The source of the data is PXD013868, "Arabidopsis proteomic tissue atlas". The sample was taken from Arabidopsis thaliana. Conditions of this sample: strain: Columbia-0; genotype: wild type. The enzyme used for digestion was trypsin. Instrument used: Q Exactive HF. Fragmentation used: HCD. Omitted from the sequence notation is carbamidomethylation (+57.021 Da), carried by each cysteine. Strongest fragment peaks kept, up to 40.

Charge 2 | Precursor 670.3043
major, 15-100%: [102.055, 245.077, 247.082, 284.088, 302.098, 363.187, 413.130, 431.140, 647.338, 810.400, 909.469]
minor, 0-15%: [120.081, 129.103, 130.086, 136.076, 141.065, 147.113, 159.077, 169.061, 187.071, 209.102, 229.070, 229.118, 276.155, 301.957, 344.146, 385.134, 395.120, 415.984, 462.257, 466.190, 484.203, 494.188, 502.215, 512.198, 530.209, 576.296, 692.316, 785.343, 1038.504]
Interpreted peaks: y1 (147.113), y2 (276.155), y3 (363.187), y4 (462.257), y5 (576.296), y6 (647.338), y7 (810.400), y8 (909.469), y9 (1038.504), b2 (187.071), b3 (302.098), b4 (431.140), b5 (530.209), y1-H2O (129.103), y1-NH3 (130.086), b2-H2O (169.061), b3-H2O (284.088), b4-H2O (413.130), b5-H2O (512.198), a1 (102.055), a2 (159.077), a5 (502.215), int EV (229.118), int DE (245.077), int DEV (344.146), immonium Y (136.076)
Potential peptides: {"EGDEVYANVSEK": 0.99}
Calculated mass: 1338.5939 Da
Backbone bonds with an ion: 10 of 11
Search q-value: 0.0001
Neutral mass: 1338.594 Da
Order not fixed by the main ion series: E1-G2